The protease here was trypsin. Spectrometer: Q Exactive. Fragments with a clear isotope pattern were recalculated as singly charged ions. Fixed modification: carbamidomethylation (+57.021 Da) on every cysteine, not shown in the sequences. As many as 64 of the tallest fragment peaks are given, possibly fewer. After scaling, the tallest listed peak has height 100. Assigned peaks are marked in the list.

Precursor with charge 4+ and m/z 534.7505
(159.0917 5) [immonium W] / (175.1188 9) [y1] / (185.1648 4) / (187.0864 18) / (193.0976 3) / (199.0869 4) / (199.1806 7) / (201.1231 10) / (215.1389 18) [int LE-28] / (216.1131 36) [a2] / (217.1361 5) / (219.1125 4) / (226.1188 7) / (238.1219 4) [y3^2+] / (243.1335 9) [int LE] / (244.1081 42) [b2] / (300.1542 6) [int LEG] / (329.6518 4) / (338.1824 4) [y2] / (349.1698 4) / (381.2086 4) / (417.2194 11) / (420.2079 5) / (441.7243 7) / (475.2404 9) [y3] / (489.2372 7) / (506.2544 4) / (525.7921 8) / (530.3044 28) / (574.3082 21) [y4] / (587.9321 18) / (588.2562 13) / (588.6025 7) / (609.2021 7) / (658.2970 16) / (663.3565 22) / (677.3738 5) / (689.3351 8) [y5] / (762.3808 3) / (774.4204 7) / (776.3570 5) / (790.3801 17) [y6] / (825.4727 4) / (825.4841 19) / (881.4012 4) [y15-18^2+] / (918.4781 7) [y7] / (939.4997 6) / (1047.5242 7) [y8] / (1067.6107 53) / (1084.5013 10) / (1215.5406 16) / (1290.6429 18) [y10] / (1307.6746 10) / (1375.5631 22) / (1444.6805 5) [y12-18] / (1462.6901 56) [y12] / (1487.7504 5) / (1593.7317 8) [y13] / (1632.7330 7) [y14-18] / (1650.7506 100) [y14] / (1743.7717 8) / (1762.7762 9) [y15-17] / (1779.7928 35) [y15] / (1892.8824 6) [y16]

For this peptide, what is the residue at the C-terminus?
R, that is, arginine.

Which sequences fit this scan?
- GWLEGMGDDKEKTDVHYR | 0.99

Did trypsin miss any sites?
2: after K10 and K12.

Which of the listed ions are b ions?
b2.

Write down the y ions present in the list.
y1, y2, y3, y4, y5, y6, y7, y8, y10, y12, y13, y14, y15 and y16.